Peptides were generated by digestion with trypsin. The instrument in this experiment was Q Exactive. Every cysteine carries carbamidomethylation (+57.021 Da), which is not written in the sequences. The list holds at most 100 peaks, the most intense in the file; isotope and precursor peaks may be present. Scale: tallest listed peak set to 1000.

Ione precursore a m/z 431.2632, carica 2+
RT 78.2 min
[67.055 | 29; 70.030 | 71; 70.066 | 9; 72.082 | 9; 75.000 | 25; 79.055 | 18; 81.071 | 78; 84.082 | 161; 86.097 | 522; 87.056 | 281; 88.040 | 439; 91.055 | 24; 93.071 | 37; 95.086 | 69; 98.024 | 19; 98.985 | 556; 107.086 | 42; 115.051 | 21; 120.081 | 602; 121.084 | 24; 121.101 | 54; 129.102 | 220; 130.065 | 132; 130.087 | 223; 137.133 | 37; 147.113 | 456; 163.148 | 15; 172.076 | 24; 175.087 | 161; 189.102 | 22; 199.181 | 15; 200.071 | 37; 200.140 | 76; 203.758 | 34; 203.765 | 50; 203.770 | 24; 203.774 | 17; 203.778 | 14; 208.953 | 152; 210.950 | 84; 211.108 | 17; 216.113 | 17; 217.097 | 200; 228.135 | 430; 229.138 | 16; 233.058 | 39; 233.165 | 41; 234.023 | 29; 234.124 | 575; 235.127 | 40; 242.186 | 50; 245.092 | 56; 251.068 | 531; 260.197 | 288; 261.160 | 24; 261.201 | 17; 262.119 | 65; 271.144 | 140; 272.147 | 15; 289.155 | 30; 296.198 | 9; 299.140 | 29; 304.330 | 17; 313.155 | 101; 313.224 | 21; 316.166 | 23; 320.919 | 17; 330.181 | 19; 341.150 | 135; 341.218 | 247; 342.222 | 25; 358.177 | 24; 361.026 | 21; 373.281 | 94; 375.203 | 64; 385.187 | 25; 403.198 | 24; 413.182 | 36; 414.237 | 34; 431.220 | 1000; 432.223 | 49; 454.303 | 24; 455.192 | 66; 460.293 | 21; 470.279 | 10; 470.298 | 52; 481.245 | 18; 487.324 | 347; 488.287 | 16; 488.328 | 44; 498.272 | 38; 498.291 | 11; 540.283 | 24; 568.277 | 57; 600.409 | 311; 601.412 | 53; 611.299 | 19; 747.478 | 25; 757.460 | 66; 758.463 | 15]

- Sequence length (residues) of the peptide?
  It has 7 residues.

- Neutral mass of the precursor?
  From (m/z − 1.00728) × 2 we get 860.512 Da.

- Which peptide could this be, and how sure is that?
  NFLNILK
Certainty: high

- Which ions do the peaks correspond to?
  84.082,K-17 immonium
86.097,L/I immonium
87.056,a1
120.081,F immonium
121.084,F immonium M+1
129.102,y1-18
130.087,y1-17
147.113,y1
200.140,int. LN-28
228.135,int. LN
229.138,int. LN M+1
233.165,int. FL-28
234.124,a2
235.127,a2 M+1
242.186,y2-18
245.092,b2-17
260.197,y2
261.160,int. FL
261.201,y2 M+1
262.119,b2
341.218,int. LNI
342.222,int. LNI M+1
358.177,b3-17
373.281,y3
375.203,b3
454.303,int. LNIL
470.298,y4-17
487.324,y4
488.287,int. FLNI
488.328,y4 M+1
600.409,y5
601.412,y5 M+1
747.478,y6

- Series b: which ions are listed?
  b2 and b3.

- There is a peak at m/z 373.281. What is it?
  The ion observed at m/z 373.281 is y3. It represents the last 3 residues (ILK), charge 1+.

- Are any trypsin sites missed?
  None were missed.